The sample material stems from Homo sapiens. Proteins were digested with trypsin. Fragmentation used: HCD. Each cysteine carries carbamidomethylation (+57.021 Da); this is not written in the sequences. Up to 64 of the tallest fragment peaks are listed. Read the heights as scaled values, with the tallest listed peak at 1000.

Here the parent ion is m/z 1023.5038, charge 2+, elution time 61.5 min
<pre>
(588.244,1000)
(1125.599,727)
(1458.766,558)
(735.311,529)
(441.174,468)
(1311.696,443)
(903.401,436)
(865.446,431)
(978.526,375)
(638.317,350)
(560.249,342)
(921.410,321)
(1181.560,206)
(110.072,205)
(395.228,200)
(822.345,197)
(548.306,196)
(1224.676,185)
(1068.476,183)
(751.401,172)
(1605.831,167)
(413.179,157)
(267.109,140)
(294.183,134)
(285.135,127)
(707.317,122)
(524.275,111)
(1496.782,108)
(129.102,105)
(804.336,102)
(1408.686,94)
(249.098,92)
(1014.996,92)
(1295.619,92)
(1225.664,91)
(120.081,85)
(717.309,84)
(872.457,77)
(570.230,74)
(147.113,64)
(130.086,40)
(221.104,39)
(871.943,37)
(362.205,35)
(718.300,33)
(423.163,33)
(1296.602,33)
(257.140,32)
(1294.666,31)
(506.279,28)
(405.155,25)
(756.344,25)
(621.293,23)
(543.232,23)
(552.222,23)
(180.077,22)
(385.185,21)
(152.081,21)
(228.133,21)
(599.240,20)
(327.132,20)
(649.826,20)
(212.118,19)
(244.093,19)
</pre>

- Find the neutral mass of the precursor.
  2044.993 Da, where the mass equals 2 times (m/z − 1.00728).

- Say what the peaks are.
  imm(H) 110.072; imm(F) 120.081; y1-18 129.102; y1-17 130.086; y1 147.113; int. LN 228.133; int. NE 244.093; int. EH-18 249.098; int. HF-28 257.140; int. EH 267.109; int. HF 285.135; y2 294.183; y3 395.228; a4 413.179; b4-18 423.163; b4 441.174; y4 524.275; a5 560.249; b5-18 570.230; b5 588.244; y5-17 621.293; y5 638.317; a6 707.317; b6-18 717.309; b6 735.311; y6 751.401; b7-18 804.336; b7 822.345; y7 865.446; y14^2 871.943; b8-18 903.401; b8 921.410; y8 978.526; precursor-17^2 1014.996; b9 1068.476; y9 1125.599; b10 1181.560; y10 1224.676; y11-17 1294.666; b11 1295.619; y11 1311.696; b12 1408.686; y12 1458.766; y13 1605.831

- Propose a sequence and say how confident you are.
  SSEHFFSVFLNINETFK
Chance of being right: 0.99
Alternative assignments: none in contention

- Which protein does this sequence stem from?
  TBC1 domain family member 9 (TBC1D9, Q6ZT07), residues 227 to 243.